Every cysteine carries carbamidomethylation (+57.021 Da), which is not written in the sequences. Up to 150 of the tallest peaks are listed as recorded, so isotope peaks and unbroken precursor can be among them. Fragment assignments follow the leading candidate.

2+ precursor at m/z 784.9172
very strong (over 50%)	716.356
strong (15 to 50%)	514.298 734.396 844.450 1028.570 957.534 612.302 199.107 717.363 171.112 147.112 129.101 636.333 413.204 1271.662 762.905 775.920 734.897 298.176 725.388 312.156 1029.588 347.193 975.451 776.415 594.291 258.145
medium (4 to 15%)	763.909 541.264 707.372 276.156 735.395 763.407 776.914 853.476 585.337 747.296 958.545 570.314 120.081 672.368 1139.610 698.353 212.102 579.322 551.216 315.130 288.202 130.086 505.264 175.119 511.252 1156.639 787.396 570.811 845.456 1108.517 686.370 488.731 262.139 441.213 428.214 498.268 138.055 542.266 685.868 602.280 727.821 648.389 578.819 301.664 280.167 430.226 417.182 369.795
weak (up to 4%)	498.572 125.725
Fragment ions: y7 716.356; y14++ 734.396; y8 844.450; y10 1028.570; y9 957.534; b6 612.302; b2 199.107; y7 isotope 717.363; a2 171.112; y1 147.112; y1-H2O 129.101; y12++ 636.333; b4 413.204; y12 1271.662; precursor-H2O++ 775.920; y14++ isotope 734.897; b3 298.176; b7 725.388; int PVD 312.156; y3 347.193; precursor-H2O++ isotope 776.415; b6-H2O 594.291; y2-H2O 258.145; b5 541.264; b7-H2O 707.372; y2 276.156; y14++ 2nd isotope 735.395; precursor-H2O++ 2nd isotope 776.914; b8 853.476; y9 isotope 958.545; y11-NH3++ 570.314; y11-NH3 1139.610; y7-H2O 698.353; int PN 212.102; int DQA 315.130; y1-NH3 130.086; y5 505.264; int PVDQA 511.252; y11 1156.639; y11-NH3++ isotope 570.811; y8 isotope 845.456; y13++ isotope 686.370; int DQAL 428.214; b5 isotope 542.266; y13++ 685.868; y6-NH3 602.280; y11++ 578.819; b3-H2O 280.167
Call: TPVDQALKPNSAAEK, probability 99%
Modifications: none | Theoretical neutral mass: 1567.8206 Da | Cleavages seen: 12 of 14 | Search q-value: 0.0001 | Source protein: HTH La-type RNA-binding domain-containing protein (TGGT1_268950, S7V5D6) | Residues: 347-361 | Taxon: Toxoplasma gondii

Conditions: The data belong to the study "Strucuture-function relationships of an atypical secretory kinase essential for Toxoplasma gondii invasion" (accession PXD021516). The sample derives from Toxoplasma gondii GT1. The peptides result from digestion with trypsin. Source instrument: Q Exactive Plus.